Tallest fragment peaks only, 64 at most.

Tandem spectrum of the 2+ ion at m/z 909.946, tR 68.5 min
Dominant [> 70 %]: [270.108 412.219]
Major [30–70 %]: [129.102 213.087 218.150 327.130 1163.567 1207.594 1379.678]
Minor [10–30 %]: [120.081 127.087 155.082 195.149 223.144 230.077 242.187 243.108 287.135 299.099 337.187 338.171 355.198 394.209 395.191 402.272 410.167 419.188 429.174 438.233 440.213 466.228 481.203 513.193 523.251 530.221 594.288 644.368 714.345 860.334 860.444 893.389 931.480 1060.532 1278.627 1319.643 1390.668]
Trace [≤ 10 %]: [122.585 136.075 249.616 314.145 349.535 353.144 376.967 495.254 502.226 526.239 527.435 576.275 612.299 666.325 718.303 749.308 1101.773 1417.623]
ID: GPDGLTAFEATDNQAIKA - confident, 99%
Modified residues: none; Elemental formula: C78H123N21O29; Matched intensity: 58%; Protein: Myotrophin (MTPN, P58546); Precursor neutral mass: 1817.877 Da; Order not shown by the fragments: G1-P2, T11-D12, N13-Q14, A15-I16, K17-A18
Fragment matches: 120.081 [imm(F)], 127.087 [a2], 155.082 [b2], 213.087 [internal-PD], 218.150 [y2], 230.077 [internal-DN], 242.187 [internal-IK], 243.108 [internal-NQ], 270.108 [b3], 314.145 [internal-NQA], 327.130 [b4], 402.272 [y4], 412.219 [a5], 429.174 [internal-DNQA], 440.213 [b5], 523.251 [b6-18], 594.288 [b7-18], 612.299 [b7], 644.368 [y6], 860.444 [y8], 931.480 [y9], 1060.532 [y10], 1207.594 [y11], 1278.627 [y12], 1379.678 [y13], 1417.623 [b14]

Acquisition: Sample source (organism): Homo sapiens. Sample details: clinical group: histologically normal; time: adult; material: gallbladder; extract: basic reversed-phase peptide fractionation; method: basic reversed-phase fractionation, LTQ Orbitrap Elite; fraction: 01. Fragmentation mode: HCD.